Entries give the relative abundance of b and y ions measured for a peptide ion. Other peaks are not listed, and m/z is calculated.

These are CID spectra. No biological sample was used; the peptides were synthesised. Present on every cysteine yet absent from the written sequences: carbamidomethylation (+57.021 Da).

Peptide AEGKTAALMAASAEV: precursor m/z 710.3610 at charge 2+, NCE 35
201.09 1 b2,
247.13 8 y2,
258.11 2 b3,
315.17 1 b7 2+,
318.17 4 y3,
386.20 2 b4,
405.20 12 y4,
437.23 1 b9 2+,
472.75 6 b10 2+,
476.24 18 y5,
487.25 5 b5,
508.27 7 b11 2+,
547.27 34 y6,
551.78 15 b12 2+,
558.29 17 b6,
587.30 13 b13 2+,
610.32 21 y13 2+,
629.33 37 b7,
651.82 100 b14 2+,
678.31 81 y7,
742.41 66 b8,
791.40 20 y8,
862.43 9 y9,
873.45 69 b9,
933.47 2 y10,
944.49 42 b10,
1015.52 51 b11,
1034.52 2 y11,
1102.56 25 b12,
1162.61 1 y12,
1173.59 35 b13,
1219.64 5 y13,
1302.64 1 b14

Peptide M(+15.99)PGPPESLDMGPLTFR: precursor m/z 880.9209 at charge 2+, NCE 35
302.12 5 b3,
322.19 7 y2,
399.17 7 b4,
423.24 6 y3,
496.22 9 b5,
525.28 4 y9 2+,
536.32 2 y4,
568.79 4 y10 2+,
625.27 8 b6,
633.31 23 y11 2+,
633.37 23 y5,
690.39 45 y6,
712.30 7 b7,
730.37 70 y13 2+,
758.88 100 y14 2+,
807.40 34 y15 2+,
821.43 66 y7,
825.38 22 b8,
936.46 42 y8,
940.41 18 b9,
1049.54 14 y9,
1071.45 4 b10,
1128.47 7 b11,
1136.58 19 y10,
1265.62 5 y11,
1338.61 2 b13,
1362.67 23 y12,
1439.65 5 b14,
1459.72 28 y13,
1516.75 14 y14,
1586.72 18 b15,
1613.80 7 y15

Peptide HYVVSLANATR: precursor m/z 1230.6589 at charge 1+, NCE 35
347.20 1 y3,
400.20 13 b3,
461.25 6 y4,
499.27 29 b4,
532.28 9 y5,
586.30 12 b5,
645.37 14 y6,
699.38 33 b6,
732.40 11 y7,
770.42 60 b7,
831.47 10 y8,
884.46 47 b8,
930.54 20 y9,
955.50 100 b9,
1056.55 64 b10,
1093.60 14 y10

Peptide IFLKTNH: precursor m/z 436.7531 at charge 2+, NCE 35
156.08 12 y1,
250.13 1 y4 2+,
261.16 39 b2,
270.12 3 y2,
302.20 1 b5 2+,
306.68 14 y5 2+,
359.22 76 b6 2+,
371.17 26 y3,
374.24 7 b3,
380.21 89 y6 2+,
499.26 25 y4,
502.34 1 b4,
603.39 2 b5,
612.35 100 y5,
717.43 12 b6,
759.41 20 y6

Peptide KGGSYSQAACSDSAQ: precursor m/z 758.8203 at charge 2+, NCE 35
218.11 2 y2,
243.15 1 b3,
305.15 6 y3,
330.18 1 b4,
390.19 1 b8 2+,
420.17 5 y4,
425.71 1 b9 2+,
493.24 17 b5,
507.20 21 y5,
549.24 1 b11 2+,
580.27 15 b6,
606.75 8 b12 2+,
650.27 19 b13 2+,
667.24 69 y6,
685.79 41 b14 2+,
708.33 47 b7,
738.27 32 y7,
779.37 56 b8,
809.31 32 y8,
850.41 100 b9,
937.37 11 y9,
1010.44 65 b10,
1024.40 20 y10,
1097.47 21 b11,
1187.46 3 y11,
1212.49 28 b12,
1274.50 2 y12,
1299.53 31 b13,
1331.52 2 y13,
1370.56 88 b14,
1388.54 1 y14